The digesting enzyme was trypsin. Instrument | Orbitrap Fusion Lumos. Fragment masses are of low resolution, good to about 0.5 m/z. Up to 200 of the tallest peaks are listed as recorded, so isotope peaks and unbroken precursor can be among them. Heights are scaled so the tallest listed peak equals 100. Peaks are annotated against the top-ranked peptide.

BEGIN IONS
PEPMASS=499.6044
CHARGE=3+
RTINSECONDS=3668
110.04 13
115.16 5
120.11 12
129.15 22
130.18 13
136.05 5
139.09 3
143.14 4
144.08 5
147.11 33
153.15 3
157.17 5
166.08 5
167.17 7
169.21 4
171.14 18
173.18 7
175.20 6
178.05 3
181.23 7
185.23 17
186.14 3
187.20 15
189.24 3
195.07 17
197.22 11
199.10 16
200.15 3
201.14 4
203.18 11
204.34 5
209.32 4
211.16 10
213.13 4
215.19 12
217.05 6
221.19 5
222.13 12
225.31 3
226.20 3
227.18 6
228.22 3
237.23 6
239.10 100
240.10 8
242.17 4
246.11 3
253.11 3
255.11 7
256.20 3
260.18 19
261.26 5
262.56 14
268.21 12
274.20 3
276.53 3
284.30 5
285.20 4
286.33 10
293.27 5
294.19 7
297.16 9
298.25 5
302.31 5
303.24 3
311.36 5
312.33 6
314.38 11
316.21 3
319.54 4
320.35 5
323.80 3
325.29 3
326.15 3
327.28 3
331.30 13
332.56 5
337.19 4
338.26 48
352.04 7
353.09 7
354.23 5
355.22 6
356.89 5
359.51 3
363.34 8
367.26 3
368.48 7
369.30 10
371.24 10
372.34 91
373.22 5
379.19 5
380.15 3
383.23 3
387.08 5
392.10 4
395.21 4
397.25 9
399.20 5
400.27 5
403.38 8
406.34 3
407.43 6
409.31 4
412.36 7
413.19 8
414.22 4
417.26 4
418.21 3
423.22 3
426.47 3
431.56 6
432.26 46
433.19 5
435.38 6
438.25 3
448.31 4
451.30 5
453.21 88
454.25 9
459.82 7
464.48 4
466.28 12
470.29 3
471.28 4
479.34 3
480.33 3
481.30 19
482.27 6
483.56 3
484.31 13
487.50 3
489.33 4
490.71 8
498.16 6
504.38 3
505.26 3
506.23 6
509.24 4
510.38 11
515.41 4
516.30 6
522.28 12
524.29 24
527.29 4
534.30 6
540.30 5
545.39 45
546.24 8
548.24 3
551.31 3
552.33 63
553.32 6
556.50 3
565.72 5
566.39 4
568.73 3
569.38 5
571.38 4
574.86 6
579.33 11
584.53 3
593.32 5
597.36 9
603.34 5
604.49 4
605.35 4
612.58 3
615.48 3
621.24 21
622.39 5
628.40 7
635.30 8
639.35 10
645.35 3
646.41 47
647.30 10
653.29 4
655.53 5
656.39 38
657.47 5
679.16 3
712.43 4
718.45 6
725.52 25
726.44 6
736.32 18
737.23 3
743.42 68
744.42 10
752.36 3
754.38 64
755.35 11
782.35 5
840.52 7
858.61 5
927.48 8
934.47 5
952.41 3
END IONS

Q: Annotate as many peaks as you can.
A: 147.11 is y1 +K; 260.18 is y2 +L; 331.30 is y3 +A; 432.26 is y4 +T; 545.39 is y5 +L; 646.41 is y6 +T; 743.42 is y7 +P; 372.34 is y7^2; 239.10 is b2 +TH; 120.11 is b2^2; 338.26 is b3 +V; 453.21 is b4 +D; 552.33 is b5 +V; 639.35 is b6 +S; 754.38 is b7 +D; 952.41 is b9 +PT; 129.15 is y1-H2O; 736.32 is b7-H2O; 211.16 is a2; 524.29 is a5 or b10-H2O^2; 110.04 is immonium H; 433.19 is y4 13C; 454.25 is b4 13C; 546.24 is y5 13C; 553.32 is b5 13C; 647.30 is y6 13C; 737.23 is b7-H2O 13C; 744.42 is y7 13C; 755.35 is b7 13C

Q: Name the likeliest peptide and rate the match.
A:
- THVDVSDPTLTALK (prob. 0.99)

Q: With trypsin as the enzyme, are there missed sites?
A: No.

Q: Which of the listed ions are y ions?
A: y1, y2, y3, y4, y5, y6 and y7.